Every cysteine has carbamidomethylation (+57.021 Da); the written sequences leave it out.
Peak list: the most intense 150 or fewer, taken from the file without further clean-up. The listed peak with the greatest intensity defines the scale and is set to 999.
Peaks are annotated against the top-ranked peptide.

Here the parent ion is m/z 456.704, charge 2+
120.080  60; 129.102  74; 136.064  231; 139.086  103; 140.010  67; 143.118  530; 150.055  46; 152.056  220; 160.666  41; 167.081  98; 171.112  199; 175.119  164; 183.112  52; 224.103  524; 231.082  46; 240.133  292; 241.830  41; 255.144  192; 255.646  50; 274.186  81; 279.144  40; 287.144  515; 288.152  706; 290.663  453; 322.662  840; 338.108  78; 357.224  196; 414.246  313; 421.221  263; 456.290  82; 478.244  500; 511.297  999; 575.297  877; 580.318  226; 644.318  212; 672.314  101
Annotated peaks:
mz,ion
143.118,a2
171.112,b2
175.119,y1
240.133,b3-H3PO4
274.186,y2
288.152,y5^2
322.662,y6-H3PO4^2
338.108,b3
357.224,y3-CH4SO
414.246,y4-CH4SO
421.221,y3
478.244,y4
511.297,y5-CH4SO
575.297,y5
644.318,y6-H3PO4
Putative peptide: GLS(+79.97)PGM(+15.99)VR
Confidence in the match: secure
Lower-ranked matches: none
Modifications: phosphorylation on S3 and oxidation on M6
Formula: C34H62N11O14PS
Explained intensity: 66%
Bonds covered: 6 of 7
Protein's organism: Homo sapiens
Residues whose order the peaks leave open: G1-L2

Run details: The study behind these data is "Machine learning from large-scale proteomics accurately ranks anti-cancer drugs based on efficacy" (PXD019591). The sample was sourced from Homo sapiens. The sample: material: cancer cell line. Proteolysis: trypsin. Instrument of acquisition: Q Exactive Plus.